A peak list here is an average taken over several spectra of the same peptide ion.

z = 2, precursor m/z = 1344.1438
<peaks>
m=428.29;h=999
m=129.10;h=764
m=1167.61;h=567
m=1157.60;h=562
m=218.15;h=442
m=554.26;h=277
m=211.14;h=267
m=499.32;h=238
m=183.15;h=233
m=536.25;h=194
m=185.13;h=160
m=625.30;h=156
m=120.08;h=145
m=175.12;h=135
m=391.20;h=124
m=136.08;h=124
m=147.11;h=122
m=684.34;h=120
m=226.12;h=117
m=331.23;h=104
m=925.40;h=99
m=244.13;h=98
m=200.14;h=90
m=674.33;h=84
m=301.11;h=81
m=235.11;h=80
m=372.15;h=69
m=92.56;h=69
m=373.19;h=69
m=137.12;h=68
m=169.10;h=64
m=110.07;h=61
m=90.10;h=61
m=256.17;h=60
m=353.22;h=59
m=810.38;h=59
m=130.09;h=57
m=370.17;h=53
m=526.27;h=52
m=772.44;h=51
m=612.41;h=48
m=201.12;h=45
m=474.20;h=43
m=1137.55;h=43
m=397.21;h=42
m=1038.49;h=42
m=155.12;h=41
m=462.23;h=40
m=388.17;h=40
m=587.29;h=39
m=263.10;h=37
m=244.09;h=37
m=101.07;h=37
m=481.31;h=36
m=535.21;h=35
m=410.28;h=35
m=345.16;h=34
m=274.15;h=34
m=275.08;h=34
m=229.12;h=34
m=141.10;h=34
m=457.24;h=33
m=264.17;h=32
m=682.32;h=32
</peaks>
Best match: FDKYAGQDIVSNASCTTNC[Carbamidomethyl]LAPLAK
Chance of being right: 99%
Calculated mass: 2686.2731 Da; Protein: Glyceraldehyde-3-phosphate dehydrogenase A (gapA, P0A9B2); Position in protein: 136-160; Organism: Escherichia coli; Order not fixed by the main ion series: F1-D2, S11-N18
Ion assignments:
immonium Q 101.07
immonium F 120.08
y1-H2O+ 129.10
y1-NH3+ 130.09
immonium Y 136.08
internal-AP-CO 141.10
y1+ 147.11
internal-AP 169.10
internal-PL-CO 183.15
internal-LA 185.13
y2-H2O+ 200.14
y2-NH3+ 201.12
internal-PL 211.14
y2+ 218.15
internal-DI 229.12
a2+ 235.11
internal-QD 244.09
internal-DK 244.13
b2+ 263.10
internal-NC[Carbamidomethyl] 275.08
internal-GQD 301.11
y3+ 331.23
internal-C[Carbamidomethyl]LA 345.16
internal-APLA 353.22
internal-AGQD 372.15
b3-H2O+ 373.19
internal-NC[Carbamidomethyl]L 388.17
b3+ 391.20
y4-H2O+ 410.28
y4+ 428.29
y5+ 499.32
a4+ 526.27
b4-H2O+ 536.25
b4+ 554.26
y6+ 612.41
b5+ 625.30
b6+ 682.32
y7+ 772.44
b7+ 810.38
b8+ 925.40
b9+ 1038.49
b10+ 1137.55

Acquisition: Sampled organism(s): Escherichia coli. The method of fragmentation was HCD.